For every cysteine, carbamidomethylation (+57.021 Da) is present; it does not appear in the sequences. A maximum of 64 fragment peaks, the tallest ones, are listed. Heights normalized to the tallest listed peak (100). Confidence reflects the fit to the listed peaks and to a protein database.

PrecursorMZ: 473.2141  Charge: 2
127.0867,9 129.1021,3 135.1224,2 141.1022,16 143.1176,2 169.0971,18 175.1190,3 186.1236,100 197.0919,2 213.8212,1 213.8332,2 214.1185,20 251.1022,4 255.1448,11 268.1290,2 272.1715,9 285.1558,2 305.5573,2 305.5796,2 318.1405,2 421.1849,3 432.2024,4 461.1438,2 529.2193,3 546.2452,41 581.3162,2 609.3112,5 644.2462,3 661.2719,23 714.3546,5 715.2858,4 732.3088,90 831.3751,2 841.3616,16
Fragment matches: {"175.1190": "y1 +R", "272.1715": "y2 +P", "432.2024": "y3 +C", "546.2452": "y4 +N", "661.2719": "y5 +D", "732.3088": "y6 +A", "831.3751": "y7 +V", "214.1185": "b2 +NV", "285.1558": "b3 +A", "255.1448": "y2-17", "529.2193": "y4-17", "644.2462": "y5-17", "715.2858": "y6-17", "197.0919": "b2-17", "268.1290": "b3-17", "186.1236": "a2", "461.1438": "int. ADNC"}
Possible identities:
* NVADNCPR (very strong)
Mods: only the fixed ones
Molecular formula: C36H60N14O14S
Calculated monoisotopic mass: 944.4134 Da
Backbone bonds with an ion: 7 of 7
Precursor neutral mass: 944.414 Da
Residues whose order the peaks leave open: none

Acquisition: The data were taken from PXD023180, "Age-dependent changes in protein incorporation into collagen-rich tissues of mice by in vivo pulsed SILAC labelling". The sample derives from Mus musculus. For digestion, trypsin was used. Fragmentation method: HCD.